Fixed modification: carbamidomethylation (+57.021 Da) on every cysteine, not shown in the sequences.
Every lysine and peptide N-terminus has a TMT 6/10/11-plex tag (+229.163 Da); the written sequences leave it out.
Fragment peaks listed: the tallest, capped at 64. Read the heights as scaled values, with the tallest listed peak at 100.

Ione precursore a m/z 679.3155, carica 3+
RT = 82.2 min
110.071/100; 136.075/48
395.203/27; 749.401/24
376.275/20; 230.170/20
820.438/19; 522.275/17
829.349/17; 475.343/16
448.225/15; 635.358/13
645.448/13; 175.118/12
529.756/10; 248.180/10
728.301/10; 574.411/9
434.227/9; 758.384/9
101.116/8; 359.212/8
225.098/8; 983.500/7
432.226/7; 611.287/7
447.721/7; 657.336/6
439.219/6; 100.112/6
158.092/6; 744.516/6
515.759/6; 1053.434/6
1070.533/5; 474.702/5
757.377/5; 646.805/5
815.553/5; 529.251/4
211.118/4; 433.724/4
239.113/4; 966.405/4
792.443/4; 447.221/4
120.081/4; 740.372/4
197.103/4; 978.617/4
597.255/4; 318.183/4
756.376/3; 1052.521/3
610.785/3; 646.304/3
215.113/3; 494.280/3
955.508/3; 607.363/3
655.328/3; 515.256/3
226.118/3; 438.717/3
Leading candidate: EYINAYSHTMSDYGR (prob. 99%)
Chemical formula: C86[13C]4H131N22[15N]O29S
Explained intensity: 64%
Backbone bonds with an ion: 12 of 14
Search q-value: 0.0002
Protein match: Syntaxin-18 (Stx18, Q8VDS8)
Location: 73-87
Taxon: Mus musculus
Order taken from the database: S11-D12, Y13-G14
Fragment matches:
175.118	y1
395.203	y3
597.255	y5
728.301	y6
829.349	y7
966.405	y8
1053.434	y9
359.212	b1
522.275	b2
635.358	b3
749.401	b4
820.438	b5
983.500	b6
1070.533	b7
158.092	y1-NH3
215.113	y2-NH3
474.702	y8-H2O²⁺
1052.521	b7-H2O
646.304	b9-NH3²⁺
494.280	a2
607.363	a3
792.443	a5
955.508	a6
197.103	internal SH-CO
211.118	internal HT-CO
225.098	internal SH
239.113	internal HT
110.071	imm(H)
136.075	imm(Y)
230.170	whole tag
646.805	b9-NH3²⁺ M+1

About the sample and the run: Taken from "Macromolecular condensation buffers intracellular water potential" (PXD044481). This sample is of Mus musculus origin. Sample details: material: primary lung fibroblasts; tmt channels: control, hypoosmotic, hyperosmotic, low temperature, high temperature (duplicates) mixed in one run. Peptides were produced with trypsin as the protease. Tandem mass spectra were obtained on Q Exactive by means of HCD fragmentation.